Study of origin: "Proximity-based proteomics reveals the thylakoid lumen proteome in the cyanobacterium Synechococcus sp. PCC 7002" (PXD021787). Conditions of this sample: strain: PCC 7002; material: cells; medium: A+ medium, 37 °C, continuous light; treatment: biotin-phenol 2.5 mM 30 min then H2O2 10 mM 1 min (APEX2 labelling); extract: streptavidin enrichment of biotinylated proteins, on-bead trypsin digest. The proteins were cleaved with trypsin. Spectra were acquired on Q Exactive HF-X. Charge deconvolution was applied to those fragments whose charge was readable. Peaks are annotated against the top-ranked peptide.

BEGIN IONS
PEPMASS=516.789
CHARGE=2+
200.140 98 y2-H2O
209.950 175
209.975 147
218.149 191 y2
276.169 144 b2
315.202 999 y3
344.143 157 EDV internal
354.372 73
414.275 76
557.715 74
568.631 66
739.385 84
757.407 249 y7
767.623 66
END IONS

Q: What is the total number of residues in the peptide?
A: 9 amino acid residues.

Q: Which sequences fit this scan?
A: FKEDVVPAK (0.99)

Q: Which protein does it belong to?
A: NAD(P)H-quinone oxidoreductase subunit 1 (ndhA, Q8KX60, Picosynechococcus sp.), residues 85 to 93.